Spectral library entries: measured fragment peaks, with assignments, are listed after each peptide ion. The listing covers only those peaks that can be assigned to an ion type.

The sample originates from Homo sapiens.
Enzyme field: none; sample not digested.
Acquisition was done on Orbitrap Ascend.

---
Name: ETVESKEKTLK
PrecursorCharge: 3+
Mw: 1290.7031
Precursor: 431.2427
mzs: [129.10, 130.09, 147.11, 354.55, 581.84, 618.39, 815.50, 833.51, 944.54, 962.56, 1061.62]
intensities: [27, 10, 9, 7, 7, 13, 9, 54, 100, 35, 37]
assignment: ["y1-H2O+", "y1-NH3+", "y1+", "y9+++", "y10++", "y5+", "y7-H2O+", "y7+", "y8-H2O+", "y8+", "y9+"]
Match confidence: 99%